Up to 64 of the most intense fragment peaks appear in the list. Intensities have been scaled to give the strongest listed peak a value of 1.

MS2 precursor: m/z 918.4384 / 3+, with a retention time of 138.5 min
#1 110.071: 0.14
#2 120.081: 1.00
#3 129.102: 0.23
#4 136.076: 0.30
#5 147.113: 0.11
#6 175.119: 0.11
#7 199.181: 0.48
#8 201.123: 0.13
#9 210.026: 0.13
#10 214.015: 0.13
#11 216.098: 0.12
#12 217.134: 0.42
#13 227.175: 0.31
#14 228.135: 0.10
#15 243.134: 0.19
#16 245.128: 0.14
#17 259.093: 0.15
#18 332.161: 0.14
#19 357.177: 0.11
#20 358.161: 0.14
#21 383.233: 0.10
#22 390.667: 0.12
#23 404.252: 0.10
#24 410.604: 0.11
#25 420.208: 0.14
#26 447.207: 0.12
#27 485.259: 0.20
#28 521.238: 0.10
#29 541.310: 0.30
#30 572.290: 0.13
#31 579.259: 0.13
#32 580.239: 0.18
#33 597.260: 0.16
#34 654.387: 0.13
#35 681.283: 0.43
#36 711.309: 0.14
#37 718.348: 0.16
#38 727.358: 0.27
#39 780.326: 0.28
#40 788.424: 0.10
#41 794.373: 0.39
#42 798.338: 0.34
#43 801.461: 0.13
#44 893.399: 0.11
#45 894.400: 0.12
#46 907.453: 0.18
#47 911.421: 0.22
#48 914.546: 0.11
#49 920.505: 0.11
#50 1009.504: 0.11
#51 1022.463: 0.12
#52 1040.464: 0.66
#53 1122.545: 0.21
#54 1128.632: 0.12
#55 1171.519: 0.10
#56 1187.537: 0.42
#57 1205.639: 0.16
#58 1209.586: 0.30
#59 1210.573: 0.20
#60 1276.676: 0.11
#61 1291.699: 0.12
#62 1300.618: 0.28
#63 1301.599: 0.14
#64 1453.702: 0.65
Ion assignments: y1 +K at 147.11; y4 +SAD at 420.21; y5 +C(+57.02) at 580.24; y6 +T at 681.28; y7 +L at 794.37; y8 +L at 907.45; y10 +NT at 1122.55; y11 +S at 1209.59; y13 +PF at 1453.70; y13++ at 727.36; b6 at 597.26; b7 +N at 711.31; b8 +S at 798.34; b9 +I at 911.42; b10 +E at 1040.46; b11 +F at 1187.54; b12 +L at 1300.62; y1-H2O at 129.10; y13-H2O++ at 718.35; b6-H2O at 579.26; b8-H2O at 780.33; b8-H2O++ at 390.67; b9-NH3 at 894.40; b9-H2O++ at 447.21; b10-H2O at 1022.46; int LL-CO at 199.18; int SI at 201.12; int NT at 216.10; int PF-CO at 217.13; int LL at 227.18; int IE at 243.13; int PF at 245.13; int PFS at 332.16; immonium H at 110.07; immonium F at 120.08
Possible peptides:
1. GHTDSVNSIEFLPFSNTLLTC(+57.02)SADK, 99%
Molecular formula: C119H185N31O42S
Calculated monoisotopic mass: 2752.3014 Da
Matched intensity: 70%
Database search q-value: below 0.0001

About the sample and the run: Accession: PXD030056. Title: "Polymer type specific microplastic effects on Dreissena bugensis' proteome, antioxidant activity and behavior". Species: Dreissena rostriformis bugensis. The sample: material: digestive gland. The peptides result from digestion with trypsin. Acquired on Q Exactive HF-X.